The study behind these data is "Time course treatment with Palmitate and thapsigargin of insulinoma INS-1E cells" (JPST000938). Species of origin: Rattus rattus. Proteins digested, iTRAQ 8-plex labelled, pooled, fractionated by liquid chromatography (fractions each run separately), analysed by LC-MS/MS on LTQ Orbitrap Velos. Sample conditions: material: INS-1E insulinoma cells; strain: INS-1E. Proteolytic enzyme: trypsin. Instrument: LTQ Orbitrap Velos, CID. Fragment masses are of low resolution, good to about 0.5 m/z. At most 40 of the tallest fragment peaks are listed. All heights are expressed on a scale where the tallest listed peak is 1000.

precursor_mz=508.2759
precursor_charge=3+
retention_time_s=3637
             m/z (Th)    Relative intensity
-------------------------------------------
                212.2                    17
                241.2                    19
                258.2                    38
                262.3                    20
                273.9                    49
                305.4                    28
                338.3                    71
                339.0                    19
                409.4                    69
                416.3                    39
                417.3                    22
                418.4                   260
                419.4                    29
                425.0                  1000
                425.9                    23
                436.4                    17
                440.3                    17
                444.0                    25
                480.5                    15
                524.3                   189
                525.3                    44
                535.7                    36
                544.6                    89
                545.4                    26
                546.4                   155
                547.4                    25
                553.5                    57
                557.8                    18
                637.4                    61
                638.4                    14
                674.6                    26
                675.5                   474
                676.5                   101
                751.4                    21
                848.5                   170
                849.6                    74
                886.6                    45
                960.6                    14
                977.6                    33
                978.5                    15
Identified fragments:
y2 262.3
y3 409.4
y4 524.3
y5 637.4
y6 751.4
y7 848.5
y7++ 425.0
y8 977.6
y9++ 553.5
b1 418.4
b2 546.4
b3 675.5
b5 886.6
b5++ 444.0
y9-H2O++ 544.6
b1 iso1 419.4
y4 iso1 525.3
b2 iso1 547.4
y5 iso1 638.4
b3 iso1 676.5
y7 iso1 849.6
y8 iso1 978.5
Sequence: [iTRAQ8plex]-LQEPNLDFSR
Match probability: 99%
PTMs: an iTRAQ 8-plex tag on the N-terminus | Calculated monoisotopic mass: 1521.8094 Da | Share of listed intensity explained: 86% | Neutral mass: 1521.806 Da | Residues whose order the peaks leave open: S9-R10